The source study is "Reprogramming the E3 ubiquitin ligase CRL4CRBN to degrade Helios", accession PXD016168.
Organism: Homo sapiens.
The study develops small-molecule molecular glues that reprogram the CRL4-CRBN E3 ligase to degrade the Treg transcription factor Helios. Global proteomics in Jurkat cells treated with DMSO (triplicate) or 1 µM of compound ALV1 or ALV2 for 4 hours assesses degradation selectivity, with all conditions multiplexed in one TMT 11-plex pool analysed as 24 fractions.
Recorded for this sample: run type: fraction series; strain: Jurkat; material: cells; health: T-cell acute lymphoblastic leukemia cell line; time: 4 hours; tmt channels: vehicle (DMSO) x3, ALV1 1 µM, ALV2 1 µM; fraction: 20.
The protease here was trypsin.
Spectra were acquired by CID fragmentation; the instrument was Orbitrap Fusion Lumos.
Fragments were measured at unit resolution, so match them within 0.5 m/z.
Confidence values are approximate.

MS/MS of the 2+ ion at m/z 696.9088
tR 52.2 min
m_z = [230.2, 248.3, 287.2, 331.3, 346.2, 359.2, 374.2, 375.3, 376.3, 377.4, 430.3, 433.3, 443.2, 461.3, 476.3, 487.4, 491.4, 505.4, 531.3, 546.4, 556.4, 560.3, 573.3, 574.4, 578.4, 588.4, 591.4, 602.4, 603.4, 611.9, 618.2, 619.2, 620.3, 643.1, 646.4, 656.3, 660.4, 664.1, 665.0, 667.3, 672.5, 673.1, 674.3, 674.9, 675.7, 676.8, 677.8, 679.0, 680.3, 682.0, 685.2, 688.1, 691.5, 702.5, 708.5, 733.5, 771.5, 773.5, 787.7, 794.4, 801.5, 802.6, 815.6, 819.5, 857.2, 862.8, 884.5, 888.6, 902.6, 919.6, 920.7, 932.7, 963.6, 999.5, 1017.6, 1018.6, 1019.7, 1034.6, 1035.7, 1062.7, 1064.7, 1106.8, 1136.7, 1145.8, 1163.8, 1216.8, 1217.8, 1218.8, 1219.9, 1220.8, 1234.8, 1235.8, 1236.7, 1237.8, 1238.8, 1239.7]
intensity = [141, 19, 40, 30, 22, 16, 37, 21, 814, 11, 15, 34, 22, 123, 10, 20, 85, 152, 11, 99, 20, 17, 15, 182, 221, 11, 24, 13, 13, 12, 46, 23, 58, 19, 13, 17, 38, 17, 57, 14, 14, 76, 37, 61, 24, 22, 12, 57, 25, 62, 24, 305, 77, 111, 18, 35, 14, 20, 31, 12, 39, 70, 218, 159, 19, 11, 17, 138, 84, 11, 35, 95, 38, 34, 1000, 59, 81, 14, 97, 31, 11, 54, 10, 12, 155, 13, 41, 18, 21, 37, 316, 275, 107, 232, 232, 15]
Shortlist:
1. (tmt)-GSSIQLSDK(tmt), 99%
Modified residues: a TMT 6/10/11-plex tag on the N-terminus and a TMT 6/10/11-plex tag on K9 | Molecular formula: C54[13C]8H107N13[15N]2O20 | Error: +0.3 ppm | Cleavages seen: 8 of 8 | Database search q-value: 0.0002 | Source protein: Transforming growth factor-beta receptor-associated protein 1 (TGFBRAP1, Q8WUH2) | Location: 807-815 | Taxon: Homo sapiens | Measured neutral mass: 1391.803 Da
Interpreted peaks: y1 at 376.3, y2 at 491.4, y3 at 578.4, y4 at 691.5, y5 at 819.5, y6 at 932.7, y7 at 1019.7, y8 at 1106.8, b1 at 287.2, b2 at 374.2, b3 at 461.3, b4 at 574.4, b5 at 702.5, b6 at 815.6, b7 at 902.6, b8 at 1017.6, y5-H2O at 801.5, y5-NH3 at 802.6, b8-H2O at 999.5, a3 at 433.3, a4 at 546.4, precursor-H2O++ at 688.1, y1 13C at 377.4, b8 13C at 1018.6